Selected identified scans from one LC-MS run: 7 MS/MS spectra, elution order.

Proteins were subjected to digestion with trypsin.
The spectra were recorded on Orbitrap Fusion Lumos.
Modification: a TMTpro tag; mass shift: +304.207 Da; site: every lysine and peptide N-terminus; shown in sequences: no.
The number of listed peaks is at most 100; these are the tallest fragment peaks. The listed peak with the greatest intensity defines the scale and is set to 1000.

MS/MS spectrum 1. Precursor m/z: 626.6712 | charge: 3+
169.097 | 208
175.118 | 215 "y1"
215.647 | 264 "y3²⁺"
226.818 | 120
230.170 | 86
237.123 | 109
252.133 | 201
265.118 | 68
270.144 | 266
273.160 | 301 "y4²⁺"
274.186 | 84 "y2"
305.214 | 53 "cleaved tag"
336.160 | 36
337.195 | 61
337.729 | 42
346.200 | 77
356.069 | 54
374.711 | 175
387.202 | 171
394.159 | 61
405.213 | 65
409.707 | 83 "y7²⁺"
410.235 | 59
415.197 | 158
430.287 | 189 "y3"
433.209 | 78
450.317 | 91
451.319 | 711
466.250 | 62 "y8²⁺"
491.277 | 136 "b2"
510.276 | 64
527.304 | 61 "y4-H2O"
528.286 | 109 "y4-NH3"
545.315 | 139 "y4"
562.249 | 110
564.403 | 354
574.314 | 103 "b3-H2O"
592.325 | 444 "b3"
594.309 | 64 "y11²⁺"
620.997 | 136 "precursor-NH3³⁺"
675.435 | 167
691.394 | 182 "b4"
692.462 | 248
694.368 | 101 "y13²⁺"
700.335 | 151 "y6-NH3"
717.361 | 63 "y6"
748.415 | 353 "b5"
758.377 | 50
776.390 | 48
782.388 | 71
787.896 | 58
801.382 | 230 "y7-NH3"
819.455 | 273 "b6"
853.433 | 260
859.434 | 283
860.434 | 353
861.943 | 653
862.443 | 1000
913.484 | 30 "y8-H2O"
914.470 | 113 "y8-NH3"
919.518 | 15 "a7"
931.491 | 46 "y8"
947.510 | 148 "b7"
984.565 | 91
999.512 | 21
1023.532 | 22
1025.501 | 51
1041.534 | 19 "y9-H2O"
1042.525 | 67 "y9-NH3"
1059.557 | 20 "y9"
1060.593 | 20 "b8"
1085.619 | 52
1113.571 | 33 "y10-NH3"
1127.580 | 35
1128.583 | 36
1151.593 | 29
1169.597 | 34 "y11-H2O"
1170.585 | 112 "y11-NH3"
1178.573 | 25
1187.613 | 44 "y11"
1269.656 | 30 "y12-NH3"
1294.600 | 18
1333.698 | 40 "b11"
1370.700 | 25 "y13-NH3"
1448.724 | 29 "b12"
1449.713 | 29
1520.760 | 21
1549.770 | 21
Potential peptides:
  GETVGAQLTGDDRVR - 99%
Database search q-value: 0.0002
Order taken from the database: G1-E2, G10-D11

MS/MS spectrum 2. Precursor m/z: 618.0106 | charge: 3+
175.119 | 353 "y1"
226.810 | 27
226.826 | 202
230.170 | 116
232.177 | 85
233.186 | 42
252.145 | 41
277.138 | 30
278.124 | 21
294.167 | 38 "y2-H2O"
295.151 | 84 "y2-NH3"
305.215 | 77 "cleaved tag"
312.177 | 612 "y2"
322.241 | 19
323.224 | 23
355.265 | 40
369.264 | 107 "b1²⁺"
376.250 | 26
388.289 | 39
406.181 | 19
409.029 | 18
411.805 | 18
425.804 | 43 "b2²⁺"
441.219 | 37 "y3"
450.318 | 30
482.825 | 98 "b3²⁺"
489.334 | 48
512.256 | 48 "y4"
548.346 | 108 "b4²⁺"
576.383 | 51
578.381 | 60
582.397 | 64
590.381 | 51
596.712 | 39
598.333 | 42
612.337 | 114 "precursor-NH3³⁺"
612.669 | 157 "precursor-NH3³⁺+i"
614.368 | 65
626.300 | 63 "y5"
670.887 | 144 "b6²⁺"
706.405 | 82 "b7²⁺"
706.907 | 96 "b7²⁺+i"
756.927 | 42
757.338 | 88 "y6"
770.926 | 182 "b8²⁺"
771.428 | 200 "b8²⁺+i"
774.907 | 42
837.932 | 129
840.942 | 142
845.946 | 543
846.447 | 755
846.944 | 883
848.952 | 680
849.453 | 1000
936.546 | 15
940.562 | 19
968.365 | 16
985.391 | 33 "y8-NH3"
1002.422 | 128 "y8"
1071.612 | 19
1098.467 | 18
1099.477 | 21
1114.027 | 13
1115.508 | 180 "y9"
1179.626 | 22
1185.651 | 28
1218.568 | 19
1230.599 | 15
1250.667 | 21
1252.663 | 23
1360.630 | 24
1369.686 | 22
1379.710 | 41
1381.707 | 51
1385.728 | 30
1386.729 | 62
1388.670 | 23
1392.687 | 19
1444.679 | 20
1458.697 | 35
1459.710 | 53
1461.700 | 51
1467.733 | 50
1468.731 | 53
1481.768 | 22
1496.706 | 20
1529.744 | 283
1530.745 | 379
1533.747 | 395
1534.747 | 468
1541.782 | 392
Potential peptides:
  KLNMMNAEHR - 99%
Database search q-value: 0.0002
Order taken from the database: none

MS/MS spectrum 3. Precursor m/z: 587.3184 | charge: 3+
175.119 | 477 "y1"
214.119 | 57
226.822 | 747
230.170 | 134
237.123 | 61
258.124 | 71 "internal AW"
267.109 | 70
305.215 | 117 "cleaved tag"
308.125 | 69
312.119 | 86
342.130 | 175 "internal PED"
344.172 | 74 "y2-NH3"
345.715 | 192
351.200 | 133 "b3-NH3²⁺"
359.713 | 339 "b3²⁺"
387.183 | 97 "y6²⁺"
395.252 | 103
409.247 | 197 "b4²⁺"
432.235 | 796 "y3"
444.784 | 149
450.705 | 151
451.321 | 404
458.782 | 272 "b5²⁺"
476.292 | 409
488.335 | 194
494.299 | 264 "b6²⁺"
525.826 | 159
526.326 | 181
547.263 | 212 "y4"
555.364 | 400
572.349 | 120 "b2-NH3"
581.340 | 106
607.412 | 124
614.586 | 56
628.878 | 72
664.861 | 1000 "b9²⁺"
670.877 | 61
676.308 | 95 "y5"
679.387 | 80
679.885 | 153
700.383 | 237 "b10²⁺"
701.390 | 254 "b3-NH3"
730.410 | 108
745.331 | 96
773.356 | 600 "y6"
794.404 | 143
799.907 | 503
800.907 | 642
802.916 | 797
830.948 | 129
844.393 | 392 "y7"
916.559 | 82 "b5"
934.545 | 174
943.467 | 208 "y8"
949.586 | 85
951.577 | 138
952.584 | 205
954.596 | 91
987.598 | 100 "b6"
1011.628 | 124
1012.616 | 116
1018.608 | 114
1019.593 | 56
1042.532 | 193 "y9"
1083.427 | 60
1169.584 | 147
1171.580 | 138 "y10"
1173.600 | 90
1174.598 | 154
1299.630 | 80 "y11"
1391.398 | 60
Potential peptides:
  RQEVVAPEDAWR - 99%
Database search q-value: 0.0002
Order taken from the database: none

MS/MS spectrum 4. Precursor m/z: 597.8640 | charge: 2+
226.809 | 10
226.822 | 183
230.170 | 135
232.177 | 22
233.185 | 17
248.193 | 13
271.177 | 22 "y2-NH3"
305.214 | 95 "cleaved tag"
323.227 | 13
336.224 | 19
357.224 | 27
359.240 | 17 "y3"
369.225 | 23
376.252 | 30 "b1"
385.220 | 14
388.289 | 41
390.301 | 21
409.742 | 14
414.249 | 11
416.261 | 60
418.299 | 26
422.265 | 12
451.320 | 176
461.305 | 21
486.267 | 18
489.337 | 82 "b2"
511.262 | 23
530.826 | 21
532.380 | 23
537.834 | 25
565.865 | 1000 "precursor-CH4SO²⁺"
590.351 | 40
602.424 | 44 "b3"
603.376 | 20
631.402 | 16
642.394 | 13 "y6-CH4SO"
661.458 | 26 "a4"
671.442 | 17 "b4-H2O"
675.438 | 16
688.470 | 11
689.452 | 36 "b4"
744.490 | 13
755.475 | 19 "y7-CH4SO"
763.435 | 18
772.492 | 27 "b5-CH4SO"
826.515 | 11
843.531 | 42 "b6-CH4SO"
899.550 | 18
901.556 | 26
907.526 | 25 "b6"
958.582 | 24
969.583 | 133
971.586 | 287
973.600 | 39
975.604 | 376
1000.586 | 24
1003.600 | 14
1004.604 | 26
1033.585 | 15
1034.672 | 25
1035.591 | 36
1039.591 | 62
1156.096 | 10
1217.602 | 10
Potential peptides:
  ALLSM[Oxidation]AIR - 90%
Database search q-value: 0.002
Order taken from the database: I7-R8

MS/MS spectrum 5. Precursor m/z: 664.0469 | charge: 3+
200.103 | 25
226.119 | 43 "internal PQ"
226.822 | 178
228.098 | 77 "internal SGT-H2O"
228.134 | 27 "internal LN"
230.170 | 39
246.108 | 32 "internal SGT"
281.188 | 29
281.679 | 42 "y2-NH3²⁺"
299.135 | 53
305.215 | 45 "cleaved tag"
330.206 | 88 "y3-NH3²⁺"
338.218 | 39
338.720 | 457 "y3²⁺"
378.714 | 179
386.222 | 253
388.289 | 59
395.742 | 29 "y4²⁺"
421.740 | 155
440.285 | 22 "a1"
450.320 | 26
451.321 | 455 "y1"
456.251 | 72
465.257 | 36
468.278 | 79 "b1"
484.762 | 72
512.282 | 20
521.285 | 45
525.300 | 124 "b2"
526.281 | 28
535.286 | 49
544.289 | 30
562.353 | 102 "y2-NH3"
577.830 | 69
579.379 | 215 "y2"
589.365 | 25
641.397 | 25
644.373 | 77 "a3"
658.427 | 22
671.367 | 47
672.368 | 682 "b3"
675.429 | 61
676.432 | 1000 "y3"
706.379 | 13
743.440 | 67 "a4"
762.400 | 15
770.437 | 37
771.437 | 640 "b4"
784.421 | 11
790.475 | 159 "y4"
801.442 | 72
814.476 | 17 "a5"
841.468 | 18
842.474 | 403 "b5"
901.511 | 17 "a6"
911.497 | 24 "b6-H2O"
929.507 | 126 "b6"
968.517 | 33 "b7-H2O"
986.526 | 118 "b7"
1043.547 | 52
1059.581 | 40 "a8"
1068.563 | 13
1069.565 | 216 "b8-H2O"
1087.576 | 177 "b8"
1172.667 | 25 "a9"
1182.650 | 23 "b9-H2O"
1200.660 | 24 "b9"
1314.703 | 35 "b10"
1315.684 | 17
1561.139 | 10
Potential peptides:
  YGFVASGTLNPQK - 99%
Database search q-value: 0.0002
Order taken from the database: none

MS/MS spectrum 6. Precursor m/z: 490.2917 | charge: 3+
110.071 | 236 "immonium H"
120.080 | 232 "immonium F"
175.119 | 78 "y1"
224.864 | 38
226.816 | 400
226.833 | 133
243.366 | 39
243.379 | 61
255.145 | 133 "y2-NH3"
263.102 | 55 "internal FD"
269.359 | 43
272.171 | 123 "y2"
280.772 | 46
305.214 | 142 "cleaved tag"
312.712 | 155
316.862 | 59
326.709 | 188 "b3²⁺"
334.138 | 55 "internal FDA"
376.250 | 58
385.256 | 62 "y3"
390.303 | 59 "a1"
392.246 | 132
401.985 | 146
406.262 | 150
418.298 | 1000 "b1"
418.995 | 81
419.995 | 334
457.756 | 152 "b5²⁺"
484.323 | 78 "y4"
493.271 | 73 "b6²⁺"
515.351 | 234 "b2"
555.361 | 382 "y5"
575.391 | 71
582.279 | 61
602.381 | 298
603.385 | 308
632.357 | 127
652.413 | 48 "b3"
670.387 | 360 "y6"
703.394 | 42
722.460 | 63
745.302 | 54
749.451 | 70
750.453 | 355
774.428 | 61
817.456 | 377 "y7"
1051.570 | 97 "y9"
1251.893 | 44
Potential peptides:
  LPHFDAVIPR - 99%
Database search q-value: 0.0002
Order taken from the database: none

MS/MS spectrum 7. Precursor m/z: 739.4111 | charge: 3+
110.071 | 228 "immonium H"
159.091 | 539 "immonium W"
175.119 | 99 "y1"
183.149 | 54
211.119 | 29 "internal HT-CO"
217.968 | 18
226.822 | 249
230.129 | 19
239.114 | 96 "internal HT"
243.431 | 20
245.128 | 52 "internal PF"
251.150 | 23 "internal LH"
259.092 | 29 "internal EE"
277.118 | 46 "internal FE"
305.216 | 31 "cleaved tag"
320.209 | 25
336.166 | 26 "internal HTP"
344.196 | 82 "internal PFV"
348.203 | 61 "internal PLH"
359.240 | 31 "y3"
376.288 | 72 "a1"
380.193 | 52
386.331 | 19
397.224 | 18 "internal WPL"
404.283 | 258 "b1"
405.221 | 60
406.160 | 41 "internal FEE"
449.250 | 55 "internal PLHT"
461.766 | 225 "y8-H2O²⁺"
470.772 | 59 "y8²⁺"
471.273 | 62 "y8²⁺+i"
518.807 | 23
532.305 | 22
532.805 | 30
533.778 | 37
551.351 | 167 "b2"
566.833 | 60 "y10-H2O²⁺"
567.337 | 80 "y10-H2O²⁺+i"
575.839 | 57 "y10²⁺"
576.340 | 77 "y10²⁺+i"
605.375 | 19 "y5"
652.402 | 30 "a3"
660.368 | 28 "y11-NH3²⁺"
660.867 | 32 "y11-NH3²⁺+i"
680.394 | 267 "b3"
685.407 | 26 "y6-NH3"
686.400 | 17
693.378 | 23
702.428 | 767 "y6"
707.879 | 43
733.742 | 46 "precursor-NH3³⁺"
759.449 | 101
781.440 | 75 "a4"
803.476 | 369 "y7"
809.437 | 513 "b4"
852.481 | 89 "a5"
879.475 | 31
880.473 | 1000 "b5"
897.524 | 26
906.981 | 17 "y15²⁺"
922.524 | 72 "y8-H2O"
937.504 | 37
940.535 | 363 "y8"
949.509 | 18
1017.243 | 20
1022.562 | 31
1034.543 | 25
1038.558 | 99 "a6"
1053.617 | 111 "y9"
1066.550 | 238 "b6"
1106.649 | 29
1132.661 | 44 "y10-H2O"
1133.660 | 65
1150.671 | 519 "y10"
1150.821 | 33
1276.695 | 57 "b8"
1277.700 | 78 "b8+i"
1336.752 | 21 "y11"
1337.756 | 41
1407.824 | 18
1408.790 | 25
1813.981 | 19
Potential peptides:
  VFEEAWPLHTPFVIAR - 99%
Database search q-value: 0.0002
Order taken from the database: F12-V13, I14-A15